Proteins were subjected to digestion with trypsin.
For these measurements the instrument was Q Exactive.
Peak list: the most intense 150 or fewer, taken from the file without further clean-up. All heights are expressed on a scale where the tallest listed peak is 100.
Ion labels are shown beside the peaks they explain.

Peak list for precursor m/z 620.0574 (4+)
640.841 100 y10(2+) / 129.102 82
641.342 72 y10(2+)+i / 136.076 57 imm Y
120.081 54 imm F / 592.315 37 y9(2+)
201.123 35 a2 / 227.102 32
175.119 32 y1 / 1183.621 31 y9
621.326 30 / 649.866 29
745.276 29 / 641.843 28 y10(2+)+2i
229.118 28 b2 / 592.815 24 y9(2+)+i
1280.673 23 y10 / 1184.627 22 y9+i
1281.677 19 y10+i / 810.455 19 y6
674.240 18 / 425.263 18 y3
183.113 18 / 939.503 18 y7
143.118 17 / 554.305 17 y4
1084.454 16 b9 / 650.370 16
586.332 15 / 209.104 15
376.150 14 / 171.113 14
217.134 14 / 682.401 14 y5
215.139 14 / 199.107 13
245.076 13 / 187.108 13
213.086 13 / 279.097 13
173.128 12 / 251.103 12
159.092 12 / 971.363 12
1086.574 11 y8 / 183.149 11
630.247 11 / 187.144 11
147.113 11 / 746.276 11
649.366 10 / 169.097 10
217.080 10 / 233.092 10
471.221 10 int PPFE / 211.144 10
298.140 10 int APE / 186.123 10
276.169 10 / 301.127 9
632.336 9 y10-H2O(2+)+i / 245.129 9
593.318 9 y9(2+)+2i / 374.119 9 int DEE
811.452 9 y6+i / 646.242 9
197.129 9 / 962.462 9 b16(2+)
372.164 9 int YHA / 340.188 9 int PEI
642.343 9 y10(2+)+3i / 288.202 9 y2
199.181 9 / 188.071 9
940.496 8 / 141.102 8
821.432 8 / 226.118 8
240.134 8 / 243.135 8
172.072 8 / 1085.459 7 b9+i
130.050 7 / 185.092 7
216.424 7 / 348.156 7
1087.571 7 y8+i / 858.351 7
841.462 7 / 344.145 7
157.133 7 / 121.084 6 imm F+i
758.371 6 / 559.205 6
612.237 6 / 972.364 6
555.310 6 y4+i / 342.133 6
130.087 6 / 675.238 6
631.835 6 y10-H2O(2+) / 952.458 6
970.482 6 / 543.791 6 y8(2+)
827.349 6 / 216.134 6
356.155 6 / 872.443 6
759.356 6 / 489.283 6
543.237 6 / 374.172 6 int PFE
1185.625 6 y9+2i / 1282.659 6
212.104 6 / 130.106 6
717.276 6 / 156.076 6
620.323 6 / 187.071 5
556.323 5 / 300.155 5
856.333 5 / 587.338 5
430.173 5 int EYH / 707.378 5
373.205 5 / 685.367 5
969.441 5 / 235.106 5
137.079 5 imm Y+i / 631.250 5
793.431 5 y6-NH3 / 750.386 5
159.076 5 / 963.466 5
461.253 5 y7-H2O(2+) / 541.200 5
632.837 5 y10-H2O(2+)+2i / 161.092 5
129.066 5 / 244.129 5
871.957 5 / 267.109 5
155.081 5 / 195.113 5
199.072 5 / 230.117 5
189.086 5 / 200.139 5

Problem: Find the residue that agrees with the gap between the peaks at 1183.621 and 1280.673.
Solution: Gap of 97.052 observed, consistent with residue mass 97.053 for proline (P).

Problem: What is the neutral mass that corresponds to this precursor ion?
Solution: Using (m/z − 1.00728) × 4, the mass is 2476.200 Da.

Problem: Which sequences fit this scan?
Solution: IDEEYHAPEIPPFEQKEHLR (prob. 0.99)

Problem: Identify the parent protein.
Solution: Eukaryotic translation initiation factor 3 subunit B (PRT1, A0A177D327, Alternaria alternata), residues 136 to 155.

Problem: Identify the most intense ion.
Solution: m/z 640.841 = y10(2+); the last 10 residues (PPFEQKEHLR), charge 2+.